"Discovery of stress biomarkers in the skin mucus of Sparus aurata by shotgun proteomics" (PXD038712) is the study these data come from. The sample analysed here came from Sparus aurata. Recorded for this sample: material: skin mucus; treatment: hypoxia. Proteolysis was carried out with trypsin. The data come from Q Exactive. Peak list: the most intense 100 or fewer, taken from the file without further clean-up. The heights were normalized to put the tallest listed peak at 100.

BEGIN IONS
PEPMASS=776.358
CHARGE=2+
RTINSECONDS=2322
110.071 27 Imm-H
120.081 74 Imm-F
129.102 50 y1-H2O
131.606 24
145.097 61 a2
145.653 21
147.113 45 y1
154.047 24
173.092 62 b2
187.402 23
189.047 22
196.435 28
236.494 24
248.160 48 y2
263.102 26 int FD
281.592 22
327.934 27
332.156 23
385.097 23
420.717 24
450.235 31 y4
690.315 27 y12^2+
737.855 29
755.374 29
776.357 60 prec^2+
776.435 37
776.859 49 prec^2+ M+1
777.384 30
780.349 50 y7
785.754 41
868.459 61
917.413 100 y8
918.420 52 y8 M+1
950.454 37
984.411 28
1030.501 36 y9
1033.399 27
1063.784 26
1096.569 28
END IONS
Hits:
  TAFDSIHNSEAMTK (0.99)
Mods: none | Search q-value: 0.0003 | Observed mass: 1550.701 Da